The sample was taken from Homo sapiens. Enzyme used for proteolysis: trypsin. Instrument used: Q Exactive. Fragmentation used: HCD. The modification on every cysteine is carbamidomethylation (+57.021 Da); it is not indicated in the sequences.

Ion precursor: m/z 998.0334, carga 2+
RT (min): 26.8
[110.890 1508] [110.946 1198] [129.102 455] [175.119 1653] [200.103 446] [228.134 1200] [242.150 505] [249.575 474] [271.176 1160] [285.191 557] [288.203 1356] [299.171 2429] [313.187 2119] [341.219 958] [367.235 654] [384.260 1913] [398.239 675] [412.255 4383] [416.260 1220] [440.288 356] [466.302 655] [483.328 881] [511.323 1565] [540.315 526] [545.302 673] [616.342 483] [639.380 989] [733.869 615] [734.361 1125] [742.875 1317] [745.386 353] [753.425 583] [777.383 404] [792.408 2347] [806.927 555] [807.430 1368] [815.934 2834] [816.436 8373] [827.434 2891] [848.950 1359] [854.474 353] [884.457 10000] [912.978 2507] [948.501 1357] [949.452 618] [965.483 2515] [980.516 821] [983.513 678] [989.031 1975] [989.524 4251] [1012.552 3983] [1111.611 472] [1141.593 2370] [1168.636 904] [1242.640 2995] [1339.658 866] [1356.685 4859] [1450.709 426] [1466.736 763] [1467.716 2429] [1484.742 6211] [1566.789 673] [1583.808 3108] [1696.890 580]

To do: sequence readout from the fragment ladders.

For the precursor at m/z 998.0334 in charge state 2+, the neutral mass is 1994.052 Da.

We read the y series from the C-terminus, starting from water plus a proton (19.018):
y1 175.119: +156.101 = R
y2 288.203: +113.084 = L/I
y3 416.260: +128.057 = Q
y4 545.302: +129.042 = E
y5 616.342: +71.040 = A
y7 827.434: +211.092 = a gap consistent with N + P
y8 884.457: +57.023 = G
y9 1012.552: +128.095 = K
y10 1141.593: +129.041 = E
y11 1242.640: +101.047 = T
y12 1356.685: +114.045 = N
y13 1484.742: +128.057 = Q
y14 1583.808: +99.066 = V
y15 1696.890: +113.082 = L/I
Spacing between the final y ion and MH+: 298.17 = a gap, left open

The b-ion series, read from the N-terminus, with a start of 1.007 (one proton):
b? 228.134: +227.127 = a gap consistent with A + R, or L/I + N, or Q + V
b? 299.171: +71.037 = A
b? 412.255: +113.084 = L/I
b? 511.323: +99.068 = V
b? 639.380: +128.057 = Q
b? 753.425: +114.045 = N
b? 854.474: +101.049 = T
b? 983.513: +129.039 = E
b? 1111.611: +128.098 = K
b? 1168.636: +57.025 = G

Putting the steps together: [227.127]ALVQNTEKG[211.092]AEQLR. This is not a full sequence. Leu and Ile weigh the same, so both are written L.

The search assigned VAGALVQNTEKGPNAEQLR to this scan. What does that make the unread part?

- VAG: calculated 227.127, observed 227.127
- PN: calculated 211.096, observed 211.092
The peptide's calculated mass is 1994.055 Da.

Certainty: very high
Annotation: 175.119 = y1, 200.103 = internal-AGA, 228.134 = b3, 242.150 = internal-QL, 271.176 = y2-NH3, 288.203 = y2, 299.171 = b4, 313.187 = internal-AGAL, 341.219 = internal-LVQ, 384.260 = a5, 412.255 = b5, 416.260 = y3, 483.328 = a6, 511.323 = b6, 545.302 = y4, 616.342 = y5, 639.380 = b7, 733.869 = y13-H2O²⁺, 734.361 = y13-NH3²⁺, 742.875 = y13²⁺, 753.425 = b8, 792.408 = y14²⁺, 827.434 = y7, 848.950 = y15²⁺, 854.474 = b9, 884.457 = y8, 912.978 = y17²⁺, 948.501 = y18²⁺, 983.513 = b10, 989.031 = prec-H2O²⁺, 989.524 = prec-NH3²⁺, 1012.552 = y9, 1111.611 = b11, 1141.593 = y10, 1168.636 = b12, 1242.640 = y11, 1339.658 = y12-NH3, 1356.685 = y12, 1466.736 = y13-H2O, 1467.716 = y13-NH3, 1484.742 = y13, 1566.789 = y14-NH3, 1583.808 = y14, 1696.890 = y15